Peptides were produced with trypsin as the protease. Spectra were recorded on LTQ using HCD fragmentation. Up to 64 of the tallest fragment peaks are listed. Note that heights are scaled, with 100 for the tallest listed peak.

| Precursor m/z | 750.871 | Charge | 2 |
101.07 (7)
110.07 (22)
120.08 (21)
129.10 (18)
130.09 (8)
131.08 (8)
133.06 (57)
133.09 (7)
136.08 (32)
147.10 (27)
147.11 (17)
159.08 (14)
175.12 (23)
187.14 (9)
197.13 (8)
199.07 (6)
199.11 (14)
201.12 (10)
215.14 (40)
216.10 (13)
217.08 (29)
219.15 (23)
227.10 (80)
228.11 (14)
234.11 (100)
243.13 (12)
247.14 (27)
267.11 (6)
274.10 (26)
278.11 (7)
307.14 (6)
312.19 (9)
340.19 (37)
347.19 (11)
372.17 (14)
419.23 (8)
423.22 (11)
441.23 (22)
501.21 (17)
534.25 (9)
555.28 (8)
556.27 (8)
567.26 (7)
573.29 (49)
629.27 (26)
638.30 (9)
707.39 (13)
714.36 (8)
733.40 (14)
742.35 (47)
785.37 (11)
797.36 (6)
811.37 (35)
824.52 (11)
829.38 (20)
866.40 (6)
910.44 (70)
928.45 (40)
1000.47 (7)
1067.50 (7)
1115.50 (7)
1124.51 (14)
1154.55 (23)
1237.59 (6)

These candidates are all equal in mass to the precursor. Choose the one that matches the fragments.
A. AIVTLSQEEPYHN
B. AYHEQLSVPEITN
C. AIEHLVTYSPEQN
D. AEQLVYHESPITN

B, that is, AYHEQLSVPEITN.

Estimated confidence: 99%
Labelled peaks: 101.07 is Q immonium, 110.07 is H immonium, 133.06 is y1, 136.08 is Y immonium, 187.14 is internal IT-CO, 197.13 is internal VP, 199.11 is internal PE-CO, 201.12 is internal LS, 215.14 is internal IT, 216.10 is y2-H2O, 217.08 is y2-NH3, 227.10 is internal PE, 234.11 is y2, 243.13 is internal EI, 267.11 is internal HE, 340.19 is internal PEI, 347.19 is y3, 372.17 is b3, 441.23 is internal PEIT, 501.21 is b4, 555.28 is y5-H2O, 556.27 is y5-NH3, 573.29 is y5, 629.27 is b5, 714.36 is a6, 742.35 is b6, 811.37 is b7-H2O, 829.38 is b7, 910.44 is b8-H2O, 928.45 is b8, 1154.55 is b10